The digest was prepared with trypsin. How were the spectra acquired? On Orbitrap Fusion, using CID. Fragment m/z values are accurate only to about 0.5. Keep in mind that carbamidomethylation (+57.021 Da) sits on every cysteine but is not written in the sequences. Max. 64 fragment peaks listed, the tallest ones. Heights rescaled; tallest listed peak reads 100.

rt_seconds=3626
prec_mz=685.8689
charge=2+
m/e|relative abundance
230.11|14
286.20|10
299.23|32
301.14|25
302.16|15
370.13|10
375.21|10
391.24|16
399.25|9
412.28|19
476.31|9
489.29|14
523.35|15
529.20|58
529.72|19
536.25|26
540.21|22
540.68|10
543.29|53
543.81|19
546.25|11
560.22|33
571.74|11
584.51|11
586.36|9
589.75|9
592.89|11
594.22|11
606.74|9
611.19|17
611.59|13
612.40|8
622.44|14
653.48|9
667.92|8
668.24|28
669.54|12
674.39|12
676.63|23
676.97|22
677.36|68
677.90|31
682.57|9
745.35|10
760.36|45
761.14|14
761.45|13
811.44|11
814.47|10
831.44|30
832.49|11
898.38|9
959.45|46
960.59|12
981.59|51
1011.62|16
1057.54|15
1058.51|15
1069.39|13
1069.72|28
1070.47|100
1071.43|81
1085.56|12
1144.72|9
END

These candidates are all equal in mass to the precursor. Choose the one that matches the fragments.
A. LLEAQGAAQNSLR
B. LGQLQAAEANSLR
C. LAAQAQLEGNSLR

LGQLQAAEANSLR, choice B. Series b and y, matched ions: 4 for A, 12 for B and 4 for C.

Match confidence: almost certain
Fragment assignments: 375.21 (y3) | 489.29 (y4) | 560.22 (y5) | 760.36 (y7) | 831.44 (y8) | 959.45 (y9) | 299.23 (b3) | 412.28 (b4) | 540.21 (b5) | 611.19 (b6) | 811.44 (b8) | 543.29 (y5-NH3) | 523.35 (b5-NH3) | 594.22 (b6-NH3) | 676.97 (precursor-H2O++) | 832.49 (y8 isotope) | 960.59 (y9 isotope)